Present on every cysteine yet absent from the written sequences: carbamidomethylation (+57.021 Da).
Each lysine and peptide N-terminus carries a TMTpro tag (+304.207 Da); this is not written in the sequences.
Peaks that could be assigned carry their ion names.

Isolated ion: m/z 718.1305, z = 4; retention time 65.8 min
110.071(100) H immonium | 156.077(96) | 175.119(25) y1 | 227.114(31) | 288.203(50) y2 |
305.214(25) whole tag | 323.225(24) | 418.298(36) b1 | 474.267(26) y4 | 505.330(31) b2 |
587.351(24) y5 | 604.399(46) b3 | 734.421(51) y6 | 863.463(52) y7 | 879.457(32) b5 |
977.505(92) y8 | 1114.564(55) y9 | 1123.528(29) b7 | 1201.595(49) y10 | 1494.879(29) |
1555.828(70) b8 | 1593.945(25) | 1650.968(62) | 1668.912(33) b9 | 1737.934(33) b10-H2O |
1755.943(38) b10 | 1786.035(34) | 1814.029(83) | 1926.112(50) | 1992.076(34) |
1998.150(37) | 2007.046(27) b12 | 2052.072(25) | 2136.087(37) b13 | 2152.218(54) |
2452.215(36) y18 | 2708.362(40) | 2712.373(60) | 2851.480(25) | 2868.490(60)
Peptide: ISVCDEDKLSHNEFIGEIR
Confidence: 0.99
Could also be: -
Modified residues: only the fixed ones; Elemental formula: C112[13C]14H203N29[15N]4O40S; Error: -0.3 ppm; Explained intensity: 56%; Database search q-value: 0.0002; Protein match: Double C2-like domain-containing protein alpha (Doc2a, P70611); Precursor neutral mass: 2868.493 Da

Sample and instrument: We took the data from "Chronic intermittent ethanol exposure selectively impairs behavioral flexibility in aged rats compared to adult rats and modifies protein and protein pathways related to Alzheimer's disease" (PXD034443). The sample is from Rattus norvegicus. Experimental condition: material: hippocampus; time: aged (70 weeks old at start); tmt mix: ethanol gavage and water gavage rats; fraction: 22. For digestion, trypsin was used. MS used: Q Exactive HF.